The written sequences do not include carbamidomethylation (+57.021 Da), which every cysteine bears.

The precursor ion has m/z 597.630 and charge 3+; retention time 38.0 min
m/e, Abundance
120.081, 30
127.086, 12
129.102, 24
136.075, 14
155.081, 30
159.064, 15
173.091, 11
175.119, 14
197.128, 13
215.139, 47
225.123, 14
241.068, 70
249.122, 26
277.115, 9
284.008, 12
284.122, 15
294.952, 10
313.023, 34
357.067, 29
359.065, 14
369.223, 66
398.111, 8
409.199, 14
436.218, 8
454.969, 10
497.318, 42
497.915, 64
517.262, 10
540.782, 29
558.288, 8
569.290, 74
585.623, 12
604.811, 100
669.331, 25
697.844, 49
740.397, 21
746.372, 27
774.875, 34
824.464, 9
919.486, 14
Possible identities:
- ELGPGEAGPGWQDKPPR (99%)
Elemental formula: C79H119N23O25 | Intensity explained: 63% | Cleavages seen: 11 of 16 | Protein's organism: Homo sapiens
Ions assigned: 127.086 int. GP-28, 155.081 int. GP, 175.119 y1, 215.139 a2, 225.123 b2-18, 284.122 int. PGE, 369.223 y3, 436.218 b5-18, 497.318 y4, 497.915 y14^3, 540.782 y9^2, 569.290 y10^2, 604.811 y11^2, 669.331 y12^2, 697.844 y13^2, 740.397 y6, 746.372 y14^2, 774.875 y15^2

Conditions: Biological source: Homo sapiens. The experiment used HCD for fragmentation.